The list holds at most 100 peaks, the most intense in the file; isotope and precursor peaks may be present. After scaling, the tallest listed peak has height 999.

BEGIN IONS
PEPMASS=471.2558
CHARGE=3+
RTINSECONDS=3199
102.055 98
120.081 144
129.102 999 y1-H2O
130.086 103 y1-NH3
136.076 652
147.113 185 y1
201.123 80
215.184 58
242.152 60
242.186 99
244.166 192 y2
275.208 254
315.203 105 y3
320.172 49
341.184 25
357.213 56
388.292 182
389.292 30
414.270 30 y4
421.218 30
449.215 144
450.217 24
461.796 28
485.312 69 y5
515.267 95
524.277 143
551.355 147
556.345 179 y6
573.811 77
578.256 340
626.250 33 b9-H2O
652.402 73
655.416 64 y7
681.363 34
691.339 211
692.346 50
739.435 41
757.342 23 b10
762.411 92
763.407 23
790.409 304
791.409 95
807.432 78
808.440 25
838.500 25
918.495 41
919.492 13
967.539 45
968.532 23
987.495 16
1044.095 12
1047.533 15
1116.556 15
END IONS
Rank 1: AGDGASAGGLVAAVAPK
P(correct): 0.90
Not ruled out: -
Elemental formula: C60H102N18O21
Monoisotopic mass: 1410.7467 Da
Share of listed intensity explained: 33%
Bonds covered: 7 of 16
Residues the ladder does not order: A1-L10

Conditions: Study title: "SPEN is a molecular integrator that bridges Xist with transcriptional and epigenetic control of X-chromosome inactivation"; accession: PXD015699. The sample originates from Mus musculus. Sample details: material: nuclear extract; extract: GFP-trap immunoprecipitate. Cleavage enzyme: trypsin. Fragmentation by HCD; spectra measured on Q Exactive HF-X.